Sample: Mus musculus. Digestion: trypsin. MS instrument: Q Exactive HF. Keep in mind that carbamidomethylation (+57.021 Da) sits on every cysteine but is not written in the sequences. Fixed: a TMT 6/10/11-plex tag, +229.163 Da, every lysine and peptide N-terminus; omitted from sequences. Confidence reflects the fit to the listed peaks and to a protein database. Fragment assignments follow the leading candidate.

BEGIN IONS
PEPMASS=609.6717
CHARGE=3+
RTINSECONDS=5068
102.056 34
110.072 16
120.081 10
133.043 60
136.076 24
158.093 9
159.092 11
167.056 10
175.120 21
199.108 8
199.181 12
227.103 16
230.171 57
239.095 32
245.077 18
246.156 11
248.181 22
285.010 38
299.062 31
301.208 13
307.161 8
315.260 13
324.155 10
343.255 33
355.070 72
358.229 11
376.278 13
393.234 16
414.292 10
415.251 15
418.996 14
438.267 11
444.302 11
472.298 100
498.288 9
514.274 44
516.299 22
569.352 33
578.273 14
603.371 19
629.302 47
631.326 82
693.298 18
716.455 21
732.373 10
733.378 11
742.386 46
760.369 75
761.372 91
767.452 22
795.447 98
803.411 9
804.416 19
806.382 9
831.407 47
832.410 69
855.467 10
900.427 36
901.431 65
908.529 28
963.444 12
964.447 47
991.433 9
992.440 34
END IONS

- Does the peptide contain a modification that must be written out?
  Yes. To be listed: oxidation on M12.

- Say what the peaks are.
  175.120 is y1+, 246.156 is y2+, 578.273 is y5+, 693.298 is y6+, 806.382 is y7+, 343.255 is b1+, 472.298 is b2+, 569.352 is b3+, 795.447 is b5+, 908.529 is b6+, 158.093 is y1-NH3+, 514.274 is y5-CH4SO+, 629.302 is y6-CH4SO+, 742.386 is y7-CH4SO+, 855.467 is y8-CH4SO+, 315.260 is a1+, 444.302 is a2+, 767.452 is a5+, 324.155 is int EPP, 102.056 is imm E, 230.171 is whole tag

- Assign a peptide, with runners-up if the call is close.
  LEPPELILDANM(+15.99)AR [0.99]

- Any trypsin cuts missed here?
  The peptide contains none.

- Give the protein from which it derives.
  Titin (Ttn, A2ASS6), residues 19002 to 19015.

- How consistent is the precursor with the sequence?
  The calculated m/z equals 609.6676; accordingly, the error equals +6.7 ppm.

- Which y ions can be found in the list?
  y1, y2, y5, y6 and y7.